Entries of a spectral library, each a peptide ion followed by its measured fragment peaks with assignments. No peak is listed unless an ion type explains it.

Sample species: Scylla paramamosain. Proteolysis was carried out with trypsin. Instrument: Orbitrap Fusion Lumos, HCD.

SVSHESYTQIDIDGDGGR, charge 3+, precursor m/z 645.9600
101.071: 0.17 [imm Q]
102.055: 0.12 [imm E]
110.071: 1.00 [imm H]
112.087: 0.09 [imm R-NH3]
136.076: 0.62 [imm Y]
158.092: 0.27 [y1-NH3]
159.113: 0.25 [a2]
175.119: 0.70 [y1]
187.108: 0.09 [b2]
201.123: 0.34 [int. ID-CO]
225.098: 0.17 [int. SH]
229.118: 0.15 [int. ID]
230.114: 0.13 [int. TQ]
239.114: 0.09 [int. HE-CO]
267.109: 0.11 [int. HE]
289.162: 0.75 [y3]
354.141: 0.12 [int. SHE]
411.199: 0.12 [b4]
461.210: 0.67 [y5]
540.241: 0.27 [b5]
576.237: 0.57 [y6]
609.263: 0.13 [b6-H2O]
627.272: 0.20 [b6]
689.316: 0.32 [y7]
772.324: 0.17 [b7-H2O]
790.336: 0.14 [b7]
804.347: 0.45 [y8]
873.376: 0.17 [b8-H2O]
917.430: 0.16 [y9]
1019.445: 0.09 [b9]
Est. probability: 99%

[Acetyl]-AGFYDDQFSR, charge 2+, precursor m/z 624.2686
120.081: 1.00 [imm F]
136.076: 0.35 [imm Y]
158.092: 0.09 [y1-NH3]
175.119: 0.51 [y1]
262.151: 0.10 [y2]
290.149: 0.07 [a3]
537.278: 0.19 [y4]
652.304: 0.13 [y5]
767.332: 0.20 [y6]
930.395: 0.25 [y7]
Est. probability: 99%

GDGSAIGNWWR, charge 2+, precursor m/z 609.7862
145.061: 0.07 [a2]
158.092: 0.11 [y1-NH3]
159.092: 0.20 [imm W]
173.056: 0.14 [b2]
175.119: 0.35 [y1]
230.077: 0.07 [b3]
299.099: 0.07 [b4-H2O]
344.171: 0.12 [y2-NH3]
358.151: 0.06 [int. GNW]
361.198: 0.10 [y2]
370.136: 0.09 [b5-H2O]
530.251: 0.06 [y3-NH3]
547.276: 0.09 [y3]
661.320: 0.10 [y4]
701.314: 0.05 [y5-NH3]
718.341: 1.00 [y5]
831.426: 0.52 [y6]
902.463: 0.33 [y7]
989.496: 0.07 [y8]
1046.515: 0.07 [y9]
Est. probability: 99%